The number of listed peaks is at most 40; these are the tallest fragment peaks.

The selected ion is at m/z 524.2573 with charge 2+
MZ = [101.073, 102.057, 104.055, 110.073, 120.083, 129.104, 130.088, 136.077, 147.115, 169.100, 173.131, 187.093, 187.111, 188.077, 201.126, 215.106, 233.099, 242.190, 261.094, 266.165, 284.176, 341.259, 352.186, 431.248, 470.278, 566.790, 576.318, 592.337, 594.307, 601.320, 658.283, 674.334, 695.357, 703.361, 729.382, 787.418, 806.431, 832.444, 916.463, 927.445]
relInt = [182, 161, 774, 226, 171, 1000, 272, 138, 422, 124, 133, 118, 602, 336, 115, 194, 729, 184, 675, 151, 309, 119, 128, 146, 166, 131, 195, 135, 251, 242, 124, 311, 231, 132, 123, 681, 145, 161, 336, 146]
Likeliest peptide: MELNEFHK - 0.99
Mods: none
Elemental formula: C46H70N12O14S
Share of listed intensity explained: 58%
Protein: AIPR family protein (MX635_10180, A0AAW8RAR8)
Position in protein: 1-8
Species: Carnobacterium divergens
Precursor neutral mass: 1046.500 Da
Annotated peaks:
147.115 y1
284.176 y2
431.248 y3
674.334 y5
787.418 y6
916.463 y7
261.094 b2
129.104 y1-H2O
130.088 y1-NH3
266.165 y2-H2O
233.099 a2
102.057 imm E
104.055 imm M
110.073 imm H
120.083 imm F

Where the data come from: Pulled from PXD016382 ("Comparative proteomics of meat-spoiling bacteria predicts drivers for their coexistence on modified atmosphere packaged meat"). Sample conditions: material: bacterial cells; medium: meat simulation medium; time: exponential growth phase. Digestion protease: trypsin. The instrument in this experiment was Q Exactive HF-X; ions were fragmented by HCD.